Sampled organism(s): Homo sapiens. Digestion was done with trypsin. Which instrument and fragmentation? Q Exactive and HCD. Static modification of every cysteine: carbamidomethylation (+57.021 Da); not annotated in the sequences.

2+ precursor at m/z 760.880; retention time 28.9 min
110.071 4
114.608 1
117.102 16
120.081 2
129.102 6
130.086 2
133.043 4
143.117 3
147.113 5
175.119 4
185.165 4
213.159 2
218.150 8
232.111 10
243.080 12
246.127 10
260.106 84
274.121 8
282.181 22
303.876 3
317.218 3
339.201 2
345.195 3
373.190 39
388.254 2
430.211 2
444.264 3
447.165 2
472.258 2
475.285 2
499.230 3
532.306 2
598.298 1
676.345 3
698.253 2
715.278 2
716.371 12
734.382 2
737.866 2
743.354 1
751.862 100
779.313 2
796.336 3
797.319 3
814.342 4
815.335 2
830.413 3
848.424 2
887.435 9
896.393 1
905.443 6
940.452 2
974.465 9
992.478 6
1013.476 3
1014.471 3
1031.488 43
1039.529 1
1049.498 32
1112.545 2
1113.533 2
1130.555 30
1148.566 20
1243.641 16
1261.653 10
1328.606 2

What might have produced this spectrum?
VCIVGSGNW(+15.99)GSAVAK
Conf.: strong, 90%

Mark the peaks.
{"147.11": "y1+ +K", "218.15": "y2+ +A", "317.22": "y3+ +V", "388.25": "y4+ +A", "475.29": "y5+ +S", "532.31": "y6+ +G", "734.38": "y7+ +W(+15.99)", "848.42": "y8+ +N", "905.44": "y9+ +G", "992.48": "y10+ +S", "1049.50": "y11+ +G", "1148.57": "y12+ +V", "1261.65": "y13+ +I", "260.11": "b2+ +VC", "373.19": "b3+ +I", "472.26": "b4+ +V", "129.10": "y1-H2O+", "130.09": "y1-NH3+", "716.37": "y7-H2O+", "830.41": "y8-H2O+", "887.44": "y9-H2O+", "974.47": "y10-H2O+", "1031.49": "y11-H2O+", "1130.56": "y12-H2O+", "1243.64": "y13-H2O+", "598.30": "b6-H2O+", "232.11": "a2+", "345.20": "a3+", "444.26": "a4+", "185.17": "IV-CO internal", "213.16": "IV internal", "246.13": "CI-CO internal", "274.12": "CI internal", "430.21": "CIVG internal", "133.04": "imm(C(cam))"}

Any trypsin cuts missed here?
No site was missed.

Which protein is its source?
Glycerol-3-phosphate dehydrogenase 1-like protein (GPD1L, Q8N335), residues 8 to 22.

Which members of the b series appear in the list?
b2, b3 and b4.

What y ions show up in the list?
y1, y2, y3, y4, y5, y6, y7, y8, y9, y10, y11, y12 and y13.